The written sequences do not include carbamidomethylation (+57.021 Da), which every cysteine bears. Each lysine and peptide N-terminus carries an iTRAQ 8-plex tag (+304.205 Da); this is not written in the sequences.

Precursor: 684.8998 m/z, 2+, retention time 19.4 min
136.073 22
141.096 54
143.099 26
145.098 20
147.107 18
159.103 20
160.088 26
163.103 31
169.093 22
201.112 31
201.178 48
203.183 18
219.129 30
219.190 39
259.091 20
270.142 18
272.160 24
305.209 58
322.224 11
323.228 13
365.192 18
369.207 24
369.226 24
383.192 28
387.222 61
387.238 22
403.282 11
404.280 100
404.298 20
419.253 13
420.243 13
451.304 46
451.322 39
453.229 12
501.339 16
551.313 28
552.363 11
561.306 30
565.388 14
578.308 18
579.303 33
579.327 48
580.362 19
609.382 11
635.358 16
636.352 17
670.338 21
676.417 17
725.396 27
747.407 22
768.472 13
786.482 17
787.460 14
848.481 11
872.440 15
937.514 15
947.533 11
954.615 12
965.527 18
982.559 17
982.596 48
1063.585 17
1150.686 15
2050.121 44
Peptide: VPPSTPVPATV [high]
Chemical formula: C56[13C]7H105N14[15N]O18; Theoretical neutral mass: 1367.7967 Da; Mass error: -8.5 ppm; Cleavages seen: 4 of 10; From protein: AAA+ ATPase domain-containing protein (Ahy_A03g010386, A0A445DM32); Protein's organism: Arachis hypogaea; Precursor neutral mass: 1367.785 Da; Residues the ladder does not order: P3-V7, P8-A9, T10-V11
Explained peaks: 272.160 y3-18, 369.207 y4-18, 387.222 y4, 404.280 b1, 501.339 b2, 947.533 y10-18, 965.527 y10, 982.596 b7, 1150.686 b9

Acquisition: Organism(s): Arachis hypogaea. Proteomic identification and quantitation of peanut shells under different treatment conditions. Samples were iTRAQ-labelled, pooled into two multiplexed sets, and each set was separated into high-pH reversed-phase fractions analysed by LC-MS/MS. Experimental condition: run type: fraction series; material: shell; extract: high-pH reversed-phase peptide fraction; itraq channels: mixed treatment conditions. The digestion used trypsin. The spectra were recorded on TripleTOF 5600.